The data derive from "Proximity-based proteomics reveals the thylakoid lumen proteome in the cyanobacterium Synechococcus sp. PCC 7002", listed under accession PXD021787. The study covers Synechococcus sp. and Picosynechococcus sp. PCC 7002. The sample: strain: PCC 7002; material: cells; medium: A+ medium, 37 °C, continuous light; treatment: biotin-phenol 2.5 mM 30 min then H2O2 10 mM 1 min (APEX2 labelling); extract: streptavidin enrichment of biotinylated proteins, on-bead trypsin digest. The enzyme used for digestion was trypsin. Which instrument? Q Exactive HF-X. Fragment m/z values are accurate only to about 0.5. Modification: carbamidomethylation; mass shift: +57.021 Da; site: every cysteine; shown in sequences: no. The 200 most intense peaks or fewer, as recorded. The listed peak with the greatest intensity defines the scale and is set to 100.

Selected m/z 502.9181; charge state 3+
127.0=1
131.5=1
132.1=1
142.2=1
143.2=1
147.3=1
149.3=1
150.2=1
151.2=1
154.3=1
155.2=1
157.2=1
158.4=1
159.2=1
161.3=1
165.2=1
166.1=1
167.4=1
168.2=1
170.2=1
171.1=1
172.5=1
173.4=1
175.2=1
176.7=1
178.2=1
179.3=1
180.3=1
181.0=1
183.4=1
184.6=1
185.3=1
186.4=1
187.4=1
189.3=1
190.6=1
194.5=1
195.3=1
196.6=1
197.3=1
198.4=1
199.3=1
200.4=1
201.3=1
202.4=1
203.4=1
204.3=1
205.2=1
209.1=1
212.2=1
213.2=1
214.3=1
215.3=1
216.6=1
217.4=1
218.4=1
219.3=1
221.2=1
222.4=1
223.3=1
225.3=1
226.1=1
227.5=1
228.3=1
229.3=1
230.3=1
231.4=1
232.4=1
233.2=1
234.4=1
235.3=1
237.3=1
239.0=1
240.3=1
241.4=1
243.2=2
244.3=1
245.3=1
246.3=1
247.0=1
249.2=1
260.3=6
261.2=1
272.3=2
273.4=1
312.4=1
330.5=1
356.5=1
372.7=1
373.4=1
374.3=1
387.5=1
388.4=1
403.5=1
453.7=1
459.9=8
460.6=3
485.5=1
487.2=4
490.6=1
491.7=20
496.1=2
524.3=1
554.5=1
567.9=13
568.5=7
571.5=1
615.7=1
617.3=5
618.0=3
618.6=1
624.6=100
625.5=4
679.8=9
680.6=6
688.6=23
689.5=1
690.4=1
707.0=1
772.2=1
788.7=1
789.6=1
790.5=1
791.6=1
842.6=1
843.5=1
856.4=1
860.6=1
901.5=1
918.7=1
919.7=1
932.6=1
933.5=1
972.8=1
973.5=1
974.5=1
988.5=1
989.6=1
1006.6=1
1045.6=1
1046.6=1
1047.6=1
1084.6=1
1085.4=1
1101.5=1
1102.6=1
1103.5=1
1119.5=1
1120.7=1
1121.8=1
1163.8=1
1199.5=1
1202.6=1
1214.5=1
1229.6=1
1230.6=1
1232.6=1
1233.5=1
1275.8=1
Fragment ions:
y7 2+ 459.9
y9 2+ +SE 567.9
y10 2+ +L 624.6
y11 2+ +Q 688.6
b2 +MQ 260.3
b10 2+ 617.3
b2-NH3 243.2
y11-H2O 2+ or y11-NH3 2+ 679.8
Ranking:
1. MQLSELRENMQK | 0.99
PTMs: none | Formula: C61H107N19O21S2 | Calculated monoisotopic mass: 1505.7330 Da | Explained intensity: 70% | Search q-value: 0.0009 | Source protein: Ribosome-recycling factor (frr, B1XJ13) | Residues: 1-12